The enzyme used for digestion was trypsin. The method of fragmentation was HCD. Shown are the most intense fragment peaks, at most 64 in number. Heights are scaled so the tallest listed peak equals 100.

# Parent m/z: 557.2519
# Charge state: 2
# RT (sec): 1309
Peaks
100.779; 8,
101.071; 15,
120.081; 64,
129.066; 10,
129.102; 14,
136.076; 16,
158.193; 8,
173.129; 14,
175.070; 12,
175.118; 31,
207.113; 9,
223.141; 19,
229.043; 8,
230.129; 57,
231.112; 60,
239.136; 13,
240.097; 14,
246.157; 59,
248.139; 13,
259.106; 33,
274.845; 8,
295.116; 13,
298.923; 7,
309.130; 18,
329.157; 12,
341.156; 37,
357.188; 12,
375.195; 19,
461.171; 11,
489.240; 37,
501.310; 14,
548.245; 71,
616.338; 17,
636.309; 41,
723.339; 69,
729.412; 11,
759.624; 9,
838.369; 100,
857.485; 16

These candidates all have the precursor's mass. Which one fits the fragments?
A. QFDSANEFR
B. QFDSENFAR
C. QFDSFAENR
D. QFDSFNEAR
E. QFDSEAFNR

D. b and y ion matches: 4 for A, 5 for B, 5 for C, 7 for D and 4 for E.

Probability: 99%
Explained peaks:
| m/z | ion |
|---|---|
| 101.071 | a1 |
| 120.081 | immonium F |
| 175.118 | y1 |
| 246.157 | y2 |
| 248.139 | a2 |
| 259.106 | b2-NH3 |
| 357.188 | y3-H2O |
| 375.195 | y3 |
| 461.171 | b4-NH3 |
| 489.240 | y4 |
| 548.245 | p-H2O 2+ |
| 636.309 | y5 |
| 723.339 | y6 |
| 838.369 | y7 |